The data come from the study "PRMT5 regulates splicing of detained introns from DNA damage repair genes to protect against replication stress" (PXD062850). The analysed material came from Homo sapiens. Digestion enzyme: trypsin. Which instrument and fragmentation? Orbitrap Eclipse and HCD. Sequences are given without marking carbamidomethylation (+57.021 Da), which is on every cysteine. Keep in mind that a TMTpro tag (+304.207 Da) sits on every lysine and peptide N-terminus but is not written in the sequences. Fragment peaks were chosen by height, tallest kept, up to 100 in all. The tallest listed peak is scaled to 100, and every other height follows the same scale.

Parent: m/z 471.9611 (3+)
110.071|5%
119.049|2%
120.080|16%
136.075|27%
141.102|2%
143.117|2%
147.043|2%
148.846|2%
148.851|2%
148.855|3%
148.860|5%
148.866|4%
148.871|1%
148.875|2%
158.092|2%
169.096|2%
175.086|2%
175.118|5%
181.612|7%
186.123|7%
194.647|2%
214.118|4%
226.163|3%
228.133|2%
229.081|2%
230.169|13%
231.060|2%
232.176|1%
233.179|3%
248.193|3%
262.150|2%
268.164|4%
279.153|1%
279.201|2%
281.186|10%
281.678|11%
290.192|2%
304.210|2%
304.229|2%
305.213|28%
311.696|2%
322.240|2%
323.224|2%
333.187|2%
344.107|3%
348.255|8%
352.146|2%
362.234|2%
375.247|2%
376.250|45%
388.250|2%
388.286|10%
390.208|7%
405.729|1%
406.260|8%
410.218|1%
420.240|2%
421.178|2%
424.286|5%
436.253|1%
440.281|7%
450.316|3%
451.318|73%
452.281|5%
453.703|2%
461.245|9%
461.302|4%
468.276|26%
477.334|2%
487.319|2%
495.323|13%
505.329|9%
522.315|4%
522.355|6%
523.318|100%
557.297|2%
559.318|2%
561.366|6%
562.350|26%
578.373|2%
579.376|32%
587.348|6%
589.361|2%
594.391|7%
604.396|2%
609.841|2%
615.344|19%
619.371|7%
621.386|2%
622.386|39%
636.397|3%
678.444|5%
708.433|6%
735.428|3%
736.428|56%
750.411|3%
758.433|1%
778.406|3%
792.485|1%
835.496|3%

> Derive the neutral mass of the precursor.
The value is 1412.861 Da, the product of (m/z − 1.00728) and 3.

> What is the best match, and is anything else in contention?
{"AFVNVQK": "very strong, 99%"}

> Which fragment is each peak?
451.32 y1 +K | 226.16 y1^2 | 579.38 y2 +Q | 290.19 y2^2 | 678.44 y3 +V | 792.49 y4 +N | 376.25 b1 +A | 523.32 b2 +F | 622.39 b3 +V | 736.43 b4 +N | 835.50 b5 +V | 561.37 y2-H2O | 562.35 y2-NH3 | 281.68 y2-NH3^2 | 348.26 a1 | 495.32 a2 | 594.39 a3 | 708.43 a4 | 186.12 int(VN-CO) | 214.12 int(VN) | 228.13 int(VQ) | 120.08 immonium F | 305.21 whole tag